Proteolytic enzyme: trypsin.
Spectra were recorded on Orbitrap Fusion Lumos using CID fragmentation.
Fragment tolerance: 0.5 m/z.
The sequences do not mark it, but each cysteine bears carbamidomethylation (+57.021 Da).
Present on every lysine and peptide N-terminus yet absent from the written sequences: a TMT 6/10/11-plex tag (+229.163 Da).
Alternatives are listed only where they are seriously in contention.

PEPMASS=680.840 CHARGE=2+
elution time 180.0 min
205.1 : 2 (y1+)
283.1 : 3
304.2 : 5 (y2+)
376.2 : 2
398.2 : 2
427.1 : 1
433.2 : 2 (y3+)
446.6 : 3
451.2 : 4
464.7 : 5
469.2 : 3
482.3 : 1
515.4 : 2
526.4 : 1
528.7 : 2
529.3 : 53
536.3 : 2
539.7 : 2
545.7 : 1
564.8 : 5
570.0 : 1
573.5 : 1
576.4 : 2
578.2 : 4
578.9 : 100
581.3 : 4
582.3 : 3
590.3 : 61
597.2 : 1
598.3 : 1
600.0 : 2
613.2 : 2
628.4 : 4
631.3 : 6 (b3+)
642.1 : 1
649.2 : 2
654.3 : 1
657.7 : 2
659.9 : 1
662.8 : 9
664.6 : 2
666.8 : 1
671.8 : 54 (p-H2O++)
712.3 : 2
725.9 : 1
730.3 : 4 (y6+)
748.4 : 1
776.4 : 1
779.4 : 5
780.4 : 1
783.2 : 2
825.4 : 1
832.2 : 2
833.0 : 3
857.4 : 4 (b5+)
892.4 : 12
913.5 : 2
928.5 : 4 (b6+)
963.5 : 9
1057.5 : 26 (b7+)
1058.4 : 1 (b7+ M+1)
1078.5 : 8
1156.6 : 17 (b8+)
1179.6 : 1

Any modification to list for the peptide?
No modifications to list.

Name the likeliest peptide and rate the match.
LCQPEAEVW (confidence 99%)

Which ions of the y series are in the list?
y1, y2, y3 and y6.

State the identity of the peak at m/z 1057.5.
The ion b7+ gives the peak at m/z 1057.5; it corresponds to the first 7 residues (LCQPEAE), charge 1+.